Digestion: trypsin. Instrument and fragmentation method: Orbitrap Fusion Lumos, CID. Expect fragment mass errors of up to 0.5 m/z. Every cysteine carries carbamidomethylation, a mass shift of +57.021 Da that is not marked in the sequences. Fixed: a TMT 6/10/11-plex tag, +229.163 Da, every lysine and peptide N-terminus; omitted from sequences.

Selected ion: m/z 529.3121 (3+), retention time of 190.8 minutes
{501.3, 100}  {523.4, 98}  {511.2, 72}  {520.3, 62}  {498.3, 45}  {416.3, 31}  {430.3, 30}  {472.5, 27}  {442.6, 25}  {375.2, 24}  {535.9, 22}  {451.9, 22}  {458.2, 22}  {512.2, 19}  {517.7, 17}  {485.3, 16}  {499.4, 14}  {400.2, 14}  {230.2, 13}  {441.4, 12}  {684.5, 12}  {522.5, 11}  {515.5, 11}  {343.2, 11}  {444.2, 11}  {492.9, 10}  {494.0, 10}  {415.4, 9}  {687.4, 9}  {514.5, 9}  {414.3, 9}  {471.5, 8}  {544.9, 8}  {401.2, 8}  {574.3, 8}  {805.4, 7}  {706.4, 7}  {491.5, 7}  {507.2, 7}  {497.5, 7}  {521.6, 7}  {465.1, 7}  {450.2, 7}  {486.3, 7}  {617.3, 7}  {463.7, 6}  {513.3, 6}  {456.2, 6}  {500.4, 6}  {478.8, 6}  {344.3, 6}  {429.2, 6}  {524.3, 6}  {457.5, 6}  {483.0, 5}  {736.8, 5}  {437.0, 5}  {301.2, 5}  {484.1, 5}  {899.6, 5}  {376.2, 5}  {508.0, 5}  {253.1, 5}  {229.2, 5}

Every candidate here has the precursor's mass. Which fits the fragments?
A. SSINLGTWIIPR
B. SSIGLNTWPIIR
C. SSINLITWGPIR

Pick B, SSIGLNTWPIIR.

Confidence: very high, 99%
Annotation: 523.4 p-18^3, 498.3 y4, 451.9 b7^2, 684.5 y5, 687.4 b5, 544.9 b8^2, 574.3 b4, 706.4 b11^2, 899.6 y7